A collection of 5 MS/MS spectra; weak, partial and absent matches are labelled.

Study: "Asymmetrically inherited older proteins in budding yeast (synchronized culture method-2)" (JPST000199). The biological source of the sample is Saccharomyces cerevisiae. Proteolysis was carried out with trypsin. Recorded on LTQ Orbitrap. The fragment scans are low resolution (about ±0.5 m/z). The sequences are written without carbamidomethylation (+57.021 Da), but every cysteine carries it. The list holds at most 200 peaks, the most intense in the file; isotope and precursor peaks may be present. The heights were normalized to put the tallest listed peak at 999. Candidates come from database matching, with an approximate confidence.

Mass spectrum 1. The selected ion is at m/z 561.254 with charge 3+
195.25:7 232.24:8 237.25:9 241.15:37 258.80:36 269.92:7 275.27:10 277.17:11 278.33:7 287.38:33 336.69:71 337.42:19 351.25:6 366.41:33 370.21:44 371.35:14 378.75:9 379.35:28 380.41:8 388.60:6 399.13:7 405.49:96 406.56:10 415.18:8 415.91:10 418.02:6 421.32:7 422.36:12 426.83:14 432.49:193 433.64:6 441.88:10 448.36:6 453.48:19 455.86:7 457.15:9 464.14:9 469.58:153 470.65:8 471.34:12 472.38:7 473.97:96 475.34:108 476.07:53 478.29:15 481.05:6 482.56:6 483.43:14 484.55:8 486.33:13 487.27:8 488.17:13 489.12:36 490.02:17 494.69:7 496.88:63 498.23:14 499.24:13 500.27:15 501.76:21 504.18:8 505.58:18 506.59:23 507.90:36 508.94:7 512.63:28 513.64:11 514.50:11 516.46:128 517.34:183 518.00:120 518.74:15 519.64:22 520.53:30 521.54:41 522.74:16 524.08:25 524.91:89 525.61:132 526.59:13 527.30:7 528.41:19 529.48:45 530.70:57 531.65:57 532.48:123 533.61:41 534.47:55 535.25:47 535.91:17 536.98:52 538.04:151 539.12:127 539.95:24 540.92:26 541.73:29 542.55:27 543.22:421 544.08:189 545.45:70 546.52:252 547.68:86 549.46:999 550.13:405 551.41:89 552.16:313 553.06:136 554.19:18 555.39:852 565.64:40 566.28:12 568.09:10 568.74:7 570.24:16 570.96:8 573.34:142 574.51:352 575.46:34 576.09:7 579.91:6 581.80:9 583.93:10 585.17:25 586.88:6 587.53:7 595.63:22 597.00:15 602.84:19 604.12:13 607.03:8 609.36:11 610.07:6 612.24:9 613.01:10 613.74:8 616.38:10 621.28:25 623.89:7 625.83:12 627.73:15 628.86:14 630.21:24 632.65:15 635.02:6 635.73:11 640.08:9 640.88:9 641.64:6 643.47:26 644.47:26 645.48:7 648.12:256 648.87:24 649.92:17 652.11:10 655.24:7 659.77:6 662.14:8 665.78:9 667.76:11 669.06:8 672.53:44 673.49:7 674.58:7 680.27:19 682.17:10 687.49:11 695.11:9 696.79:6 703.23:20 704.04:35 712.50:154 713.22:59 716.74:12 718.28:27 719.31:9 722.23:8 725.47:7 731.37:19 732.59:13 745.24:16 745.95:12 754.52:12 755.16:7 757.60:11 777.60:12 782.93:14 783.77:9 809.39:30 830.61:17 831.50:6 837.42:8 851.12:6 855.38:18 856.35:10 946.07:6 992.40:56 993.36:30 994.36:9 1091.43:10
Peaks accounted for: 574.51 -> y10^2; 648.12 -> y11^2; 546.52 -> b9-H2O^2; 432.49 -> y11^3; 517.34 -> y9^2 or b4-H2O; 712.50 -> y12^2; 573.34 -> y5; 516.46 -> y4; 475.34 -> y12^3; 405.49 -> y7^2; 473.97 -> y8^2; 992.40 -> b8-H2O; 370.21 -> b3-H2O; 672.53 -> y6; 241.15 -> b2-H2O; 809.39 -> y7; 993.36 -> b8-H2O isotope; 379.35 -> y3; 718.28 -> b6-H2O; 371.35 -> b3-H2O isotope; 719.31 -> b6-H2O isotope; 380.41 -> y3 isotope; 673.49 -> y6 isotope
Proposed sequence: EEEFNSHHVGHFGR
Confidence: 0.99
Competing matches: none
Modifications: none

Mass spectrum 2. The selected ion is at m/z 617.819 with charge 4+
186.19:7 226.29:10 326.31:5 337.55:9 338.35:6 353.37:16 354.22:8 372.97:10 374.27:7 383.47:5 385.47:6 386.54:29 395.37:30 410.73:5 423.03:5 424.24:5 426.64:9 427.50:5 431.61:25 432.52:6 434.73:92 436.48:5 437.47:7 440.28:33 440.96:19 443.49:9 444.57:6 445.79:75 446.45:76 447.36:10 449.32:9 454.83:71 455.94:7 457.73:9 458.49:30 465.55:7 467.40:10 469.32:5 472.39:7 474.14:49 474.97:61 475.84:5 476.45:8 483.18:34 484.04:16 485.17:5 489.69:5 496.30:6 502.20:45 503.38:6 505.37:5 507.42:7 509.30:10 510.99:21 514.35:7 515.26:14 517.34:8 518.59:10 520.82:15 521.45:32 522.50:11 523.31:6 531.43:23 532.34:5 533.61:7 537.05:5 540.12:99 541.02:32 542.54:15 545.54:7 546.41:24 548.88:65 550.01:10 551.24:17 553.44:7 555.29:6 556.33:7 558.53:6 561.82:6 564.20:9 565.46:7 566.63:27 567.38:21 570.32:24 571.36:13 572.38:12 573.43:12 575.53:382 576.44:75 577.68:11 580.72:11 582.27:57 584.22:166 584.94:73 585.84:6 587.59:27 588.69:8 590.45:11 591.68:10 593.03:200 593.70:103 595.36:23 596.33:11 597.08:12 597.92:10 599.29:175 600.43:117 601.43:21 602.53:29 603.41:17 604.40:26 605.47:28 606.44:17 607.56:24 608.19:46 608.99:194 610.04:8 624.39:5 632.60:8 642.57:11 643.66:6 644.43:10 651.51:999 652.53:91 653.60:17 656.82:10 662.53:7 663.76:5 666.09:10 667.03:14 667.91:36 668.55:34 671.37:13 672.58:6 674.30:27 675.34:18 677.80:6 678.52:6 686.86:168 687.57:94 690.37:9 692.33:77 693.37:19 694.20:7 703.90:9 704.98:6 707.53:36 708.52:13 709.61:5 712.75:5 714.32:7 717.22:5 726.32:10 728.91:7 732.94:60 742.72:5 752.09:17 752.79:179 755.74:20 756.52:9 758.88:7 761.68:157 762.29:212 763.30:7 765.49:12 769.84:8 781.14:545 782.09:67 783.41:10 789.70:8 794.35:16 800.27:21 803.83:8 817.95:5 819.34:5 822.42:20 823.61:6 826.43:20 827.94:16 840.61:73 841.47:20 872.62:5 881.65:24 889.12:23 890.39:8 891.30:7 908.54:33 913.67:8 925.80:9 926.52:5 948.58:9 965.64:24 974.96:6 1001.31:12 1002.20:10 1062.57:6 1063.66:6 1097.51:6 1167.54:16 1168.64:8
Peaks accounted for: 651.51 -> b12^2; 781.14 -> b14^2; 584.22 -> y10^2; 668.55 -> y5
Proposed sequence: AAEIQM[Oxidation]VTVNNNIM[Oxidation]AAPVMYKK
Confidence: 0.30
Competing matches: AAEIQM[Oxidation]VTVNNNIMAAPVM[Oxidation]YKK (prob. 0.10)
These differ only in where the modification sits.

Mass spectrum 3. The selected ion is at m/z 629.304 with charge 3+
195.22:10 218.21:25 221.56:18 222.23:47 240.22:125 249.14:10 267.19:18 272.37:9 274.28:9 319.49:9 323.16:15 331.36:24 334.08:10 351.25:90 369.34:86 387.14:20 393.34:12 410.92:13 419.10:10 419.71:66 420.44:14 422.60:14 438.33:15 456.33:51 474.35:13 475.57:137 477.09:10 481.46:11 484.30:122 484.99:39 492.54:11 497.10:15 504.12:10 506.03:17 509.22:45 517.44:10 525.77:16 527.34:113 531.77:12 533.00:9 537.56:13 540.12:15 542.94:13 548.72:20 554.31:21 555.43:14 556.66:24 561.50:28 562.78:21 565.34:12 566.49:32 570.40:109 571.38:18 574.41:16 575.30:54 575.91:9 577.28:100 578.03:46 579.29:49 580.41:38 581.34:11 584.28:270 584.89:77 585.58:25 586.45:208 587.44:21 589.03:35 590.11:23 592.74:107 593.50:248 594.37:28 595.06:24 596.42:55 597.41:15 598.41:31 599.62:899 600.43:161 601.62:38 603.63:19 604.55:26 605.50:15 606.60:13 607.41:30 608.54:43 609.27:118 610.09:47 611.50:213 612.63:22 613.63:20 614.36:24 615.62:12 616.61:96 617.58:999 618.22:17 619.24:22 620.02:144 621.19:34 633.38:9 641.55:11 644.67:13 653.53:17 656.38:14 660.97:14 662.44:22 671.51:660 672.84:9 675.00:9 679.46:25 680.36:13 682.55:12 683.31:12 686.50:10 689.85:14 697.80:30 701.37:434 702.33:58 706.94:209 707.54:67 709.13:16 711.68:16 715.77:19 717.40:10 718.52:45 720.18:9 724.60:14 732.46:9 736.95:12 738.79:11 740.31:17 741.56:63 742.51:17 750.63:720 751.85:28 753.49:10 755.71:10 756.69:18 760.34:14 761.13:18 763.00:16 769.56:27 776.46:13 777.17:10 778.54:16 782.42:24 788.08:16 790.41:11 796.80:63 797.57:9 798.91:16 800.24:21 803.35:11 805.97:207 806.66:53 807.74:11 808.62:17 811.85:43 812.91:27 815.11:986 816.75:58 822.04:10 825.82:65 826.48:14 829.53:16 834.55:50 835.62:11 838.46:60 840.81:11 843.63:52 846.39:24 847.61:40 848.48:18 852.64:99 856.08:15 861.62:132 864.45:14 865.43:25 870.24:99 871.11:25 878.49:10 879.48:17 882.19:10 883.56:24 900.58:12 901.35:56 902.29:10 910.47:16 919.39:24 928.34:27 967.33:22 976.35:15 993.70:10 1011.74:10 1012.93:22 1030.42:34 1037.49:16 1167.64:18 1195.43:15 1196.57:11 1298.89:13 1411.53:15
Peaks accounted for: 815.11 -> y15^2; 750.63 -> y14^2; 671.51 -> y12^2; 701.37 -> y6; 584.28 -> b11-H2O^2; 593.50 -> b11^2; 706.94 -> y13^2; 586.45 -> y16^3 or y5-H2O; 805.97 -> y15-H2O^2; 475.57 -> y8-H2O^2 or y8-NH3^2; 861.62 -> b16-H2O^2; 240.22 -> b2-H2O; 484.30 -> y8^2; 527.34 -> b5-H2O; 577.28 -> y10^2; 870.24 -> b16^2 or y16-H2O^2; 351.25 -> y6^2; 838.46 -> y7; 702.33 -> y6 isotope; 218.21 -> y2; 919.39 -> b9; 331.36 -> y3; 614.36 -> b6-H2O
Proposed sequence: EKESASTGEEHPSWIAK
Confidence: 0.99
Competing matches: none
Modifications: none

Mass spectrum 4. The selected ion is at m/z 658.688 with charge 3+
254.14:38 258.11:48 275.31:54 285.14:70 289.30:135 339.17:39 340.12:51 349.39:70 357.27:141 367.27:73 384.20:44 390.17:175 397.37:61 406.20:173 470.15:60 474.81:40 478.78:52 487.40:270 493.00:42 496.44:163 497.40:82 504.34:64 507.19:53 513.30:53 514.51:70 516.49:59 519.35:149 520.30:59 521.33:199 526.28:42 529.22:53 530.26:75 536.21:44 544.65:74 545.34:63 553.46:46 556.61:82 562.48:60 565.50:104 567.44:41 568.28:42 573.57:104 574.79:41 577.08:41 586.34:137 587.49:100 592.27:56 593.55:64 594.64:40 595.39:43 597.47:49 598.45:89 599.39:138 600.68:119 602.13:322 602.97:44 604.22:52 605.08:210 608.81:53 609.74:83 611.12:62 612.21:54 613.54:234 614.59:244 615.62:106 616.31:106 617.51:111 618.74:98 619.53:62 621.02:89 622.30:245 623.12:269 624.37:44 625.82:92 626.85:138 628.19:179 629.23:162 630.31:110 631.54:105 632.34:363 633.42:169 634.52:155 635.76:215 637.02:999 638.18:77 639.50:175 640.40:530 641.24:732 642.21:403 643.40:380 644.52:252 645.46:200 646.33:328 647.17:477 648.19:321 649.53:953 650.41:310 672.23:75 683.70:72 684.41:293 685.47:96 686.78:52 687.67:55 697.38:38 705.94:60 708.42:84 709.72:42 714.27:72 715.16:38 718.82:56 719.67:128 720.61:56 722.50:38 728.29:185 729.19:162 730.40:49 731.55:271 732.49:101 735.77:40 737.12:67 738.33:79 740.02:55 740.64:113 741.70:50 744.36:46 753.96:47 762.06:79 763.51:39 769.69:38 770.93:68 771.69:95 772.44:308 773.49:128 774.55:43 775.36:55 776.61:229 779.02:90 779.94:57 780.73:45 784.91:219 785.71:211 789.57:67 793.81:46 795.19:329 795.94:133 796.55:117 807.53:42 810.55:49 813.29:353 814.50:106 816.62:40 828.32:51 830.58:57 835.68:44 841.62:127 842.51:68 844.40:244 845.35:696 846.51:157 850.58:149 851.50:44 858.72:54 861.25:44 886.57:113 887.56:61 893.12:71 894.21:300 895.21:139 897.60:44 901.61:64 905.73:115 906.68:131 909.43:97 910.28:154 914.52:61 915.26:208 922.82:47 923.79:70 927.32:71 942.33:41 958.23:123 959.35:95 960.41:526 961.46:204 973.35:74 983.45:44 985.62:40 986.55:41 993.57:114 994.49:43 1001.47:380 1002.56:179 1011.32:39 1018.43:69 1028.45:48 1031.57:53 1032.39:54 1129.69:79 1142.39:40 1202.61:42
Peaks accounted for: 845.35 -> y7; 1001.47 -> b8; 632.34 -> y5; 602.13 -> y10^2; 772.44 -> b6; 731.55 -> y6; 487.40 -> y8^2; 622.30 -> b10^2; 784.91 -> b13^2; 1002.56 -> b8 isotope; 406.20 -> y3; 633.42 -> y5 isotope; 846.51 -> y7 isotope; 519.35 -> y4; 850.58 -> b14^2; 773.49 -> b6 isotope; 565.50 -> b9^2; 732.49 -> y6 isotope; 909.43 -> y15^2; 367.27 -> b3; 520.30 -> y4 isotope; 1202.61 -> y10; 254.14 -> b2
Proposed sequence: RPIEFENDKNVLLMQK
Confidence: 0.99
Competing matches: none
Modifications: none

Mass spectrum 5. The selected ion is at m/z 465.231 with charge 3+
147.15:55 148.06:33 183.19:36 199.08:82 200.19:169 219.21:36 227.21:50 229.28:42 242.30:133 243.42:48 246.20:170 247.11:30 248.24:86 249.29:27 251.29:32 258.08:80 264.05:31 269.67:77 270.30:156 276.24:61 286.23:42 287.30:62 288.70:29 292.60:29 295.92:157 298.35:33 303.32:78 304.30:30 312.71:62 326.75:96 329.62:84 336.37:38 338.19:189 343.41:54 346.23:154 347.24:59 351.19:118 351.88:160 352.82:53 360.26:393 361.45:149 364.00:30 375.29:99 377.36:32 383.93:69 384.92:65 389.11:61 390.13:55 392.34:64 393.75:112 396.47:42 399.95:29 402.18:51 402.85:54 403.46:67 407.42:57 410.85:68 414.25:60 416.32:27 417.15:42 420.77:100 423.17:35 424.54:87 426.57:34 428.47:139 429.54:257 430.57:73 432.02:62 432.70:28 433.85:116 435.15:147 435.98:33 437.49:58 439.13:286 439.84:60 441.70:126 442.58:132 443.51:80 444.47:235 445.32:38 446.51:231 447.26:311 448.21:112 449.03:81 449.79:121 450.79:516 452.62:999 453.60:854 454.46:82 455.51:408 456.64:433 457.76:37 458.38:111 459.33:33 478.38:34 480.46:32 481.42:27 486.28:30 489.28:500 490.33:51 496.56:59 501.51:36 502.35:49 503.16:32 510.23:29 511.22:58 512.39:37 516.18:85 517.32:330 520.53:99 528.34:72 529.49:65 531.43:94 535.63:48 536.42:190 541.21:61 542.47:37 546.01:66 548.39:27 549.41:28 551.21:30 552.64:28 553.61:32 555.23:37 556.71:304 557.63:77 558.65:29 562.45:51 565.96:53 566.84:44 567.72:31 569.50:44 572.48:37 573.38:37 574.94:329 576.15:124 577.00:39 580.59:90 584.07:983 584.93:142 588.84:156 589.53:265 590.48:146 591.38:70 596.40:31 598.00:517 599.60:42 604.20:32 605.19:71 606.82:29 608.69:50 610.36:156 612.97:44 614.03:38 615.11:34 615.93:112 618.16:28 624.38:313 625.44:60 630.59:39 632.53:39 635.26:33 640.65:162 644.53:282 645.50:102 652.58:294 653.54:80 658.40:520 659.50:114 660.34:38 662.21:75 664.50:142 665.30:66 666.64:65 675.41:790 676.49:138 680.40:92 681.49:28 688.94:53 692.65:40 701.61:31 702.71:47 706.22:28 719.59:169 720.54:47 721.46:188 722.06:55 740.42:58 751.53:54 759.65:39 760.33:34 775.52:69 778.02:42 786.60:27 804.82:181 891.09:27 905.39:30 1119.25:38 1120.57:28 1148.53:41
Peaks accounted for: 675.41 -> y5; 598.00 -> y9^2; 489.28 -> y4; 360.26 -> b6^2; 574.94 -> b9^2; 624.38 -> b10^2; 338.19 -> y5^2; 246.20 -> y2; 200.19 -> b2; 295.92 -> b5^2; 676.49 -> y5 isotope; 441.70 -> y10^3; 375.29 -> y3; 147.15 -> y1; 490.33 -> y4 isotope; 1148.53 -> b9; 905.39 -> b7
Proposed sequence: AKFDQEWNEVK
Confidence: 0.99
Competing matches: none
Modifications: none